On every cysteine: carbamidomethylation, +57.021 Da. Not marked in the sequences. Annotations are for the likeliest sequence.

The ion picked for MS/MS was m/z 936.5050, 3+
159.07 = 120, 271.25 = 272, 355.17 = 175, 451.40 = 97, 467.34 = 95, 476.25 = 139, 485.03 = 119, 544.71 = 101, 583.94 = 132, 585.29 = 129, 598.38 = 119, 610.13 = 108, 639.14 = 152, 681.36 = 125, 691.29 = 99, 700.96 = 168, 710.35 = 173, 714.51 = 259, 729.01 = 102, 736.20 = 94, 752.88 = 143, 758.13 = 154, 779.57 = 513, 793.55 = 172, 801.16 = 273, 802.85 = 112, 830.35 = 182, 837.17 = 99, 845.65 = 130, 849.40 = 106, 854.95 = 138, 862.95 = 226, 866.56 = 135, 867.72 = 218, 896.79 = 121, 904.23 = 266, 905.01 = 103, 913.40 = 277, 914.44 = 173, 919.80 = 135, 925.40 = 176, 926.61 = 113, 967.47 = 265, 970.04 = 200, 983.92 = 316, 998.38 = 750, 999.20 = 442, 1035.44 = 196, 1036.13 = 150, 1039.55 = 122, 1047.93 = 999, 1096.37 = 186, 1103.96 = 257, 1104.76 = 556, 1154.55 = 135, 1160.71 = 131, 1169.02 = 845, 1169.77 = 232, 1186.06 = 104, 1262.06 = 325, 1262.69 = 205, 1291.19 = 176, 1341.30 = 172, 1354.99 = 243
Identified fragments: 710.35 is y(5), 714.51 is b(7), 736.20 is y(13)(2+), 779.57 is y(21)(3+), 866.56 is y(7), 913.40 is y(16)(2+), 967.47 is y(8), 983.92 is b(10), 998.38 is y(18)(2+), 1047.93 is y(19)(2+), 1169.02 is y(21)(2+), 1262.06 is y(23)(2+), 1354.99 is y(25)(2+)
Possible peptides:
1) VGESVEIVGIRPTTTTTVTGVEMFRK | probable, 90%
Mods: none | Order not fixed by the main ion series: G2-E3, S4-V5, E6-I7, G9-I10, R11-T13, T14-V18, G20-V21, E22-K26

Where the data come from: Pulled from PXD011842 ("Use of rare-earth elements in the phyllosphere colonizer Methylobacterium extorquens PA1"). The sample was taken from Methylorubrum extorquens PA1. Sample details: strain: PA1; material: bacterial cells. For digestion, trypsin was used. MS/MS on Orbitrap Fusion, fragmentation by HCD. Low-resolution MS/MS; allow 0.5 m/z on fragment masses.